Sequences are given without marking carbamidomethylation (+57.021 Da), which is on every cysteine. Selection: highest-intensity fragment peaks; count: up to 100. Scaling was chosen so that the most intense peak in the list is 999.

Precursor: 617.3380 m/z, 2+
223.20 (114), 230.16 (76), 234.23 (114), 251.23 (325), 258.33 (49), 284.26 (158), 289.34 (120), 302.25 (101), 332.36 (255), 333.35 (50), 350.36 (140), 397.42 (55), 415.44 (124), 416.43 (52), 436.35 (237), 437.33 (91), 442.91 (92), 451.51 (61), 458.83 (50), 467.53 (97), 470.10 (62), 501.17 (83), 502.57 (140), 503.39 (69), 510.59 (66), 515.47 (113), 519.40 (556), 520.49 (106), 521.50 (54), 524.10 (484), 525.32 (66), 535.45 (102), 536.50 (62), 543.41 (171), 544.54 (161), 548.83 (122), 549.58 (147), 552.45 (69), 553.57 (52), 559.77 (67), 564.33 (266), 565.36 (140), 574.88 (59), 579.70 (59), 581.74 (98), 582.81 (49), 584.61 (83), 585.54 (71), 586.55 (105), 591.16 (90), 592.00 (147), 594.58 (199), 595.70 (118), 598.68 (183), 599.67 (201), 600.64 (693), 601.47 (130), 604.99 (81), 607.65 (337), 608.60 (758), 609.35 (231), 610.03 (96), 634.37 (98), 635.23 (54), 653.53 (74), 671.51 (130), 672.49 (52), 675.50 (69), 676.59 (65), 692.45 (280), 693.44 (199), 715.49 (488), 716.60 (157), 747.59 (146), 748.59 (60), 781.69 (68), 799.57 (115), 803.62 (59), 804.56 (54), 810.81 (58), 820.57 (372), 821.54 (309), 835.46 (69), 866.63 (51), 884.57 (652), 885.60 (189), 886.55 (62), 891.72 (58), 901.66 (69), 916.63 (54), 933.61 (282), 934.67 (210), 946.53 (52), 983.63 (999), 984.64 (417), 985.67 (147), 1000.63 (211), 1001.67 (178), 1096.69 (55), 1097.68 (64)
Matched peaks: 983.63 = y8, 608.60 = precursor-18(2+), 884.57 = y7, 519.40 = y4, 715.49 = b6, 984.64 = y8 13C, 251.23 = b2, 332.36 = b3-18, 1000.63 = b8, 885.60 = y7 13C, 716.60 = b6 13C, 747.59 = y6, 350.36 = b3, 223.20 = a2, 234.23 = y2, 520.49 = y4 13C, 634.37 = y5, 442.91 = y7(2+), 901.66 = b7, 748.59 = y6 13C, 1096.69 = y9, 866.63 = y7-18, 333.35 = y3
Peptide: HLVHLDWVSK
Certainty: confident
Calculated mass: 1232.6666 Da | Mass error: -4.2 ppm | Share of listed intensity explained: 38% | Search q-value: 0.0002 | Order not shown by the fragments: S9-K10

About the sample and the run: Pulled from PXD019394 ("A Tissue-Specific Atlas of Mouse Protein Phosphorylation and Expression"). The analysed material came from Mus musculus. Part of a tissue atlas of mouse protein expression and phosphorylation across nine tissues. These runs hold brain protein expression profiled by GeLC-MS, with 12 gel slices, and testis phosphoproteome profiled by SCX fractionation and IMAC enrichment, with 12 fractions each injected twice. Proteins were digested with trypsin. Fragment spectra were generated by CID and measured on LTQ Orbitrap. Expect fragment mass errors of up to 0.5 m/z.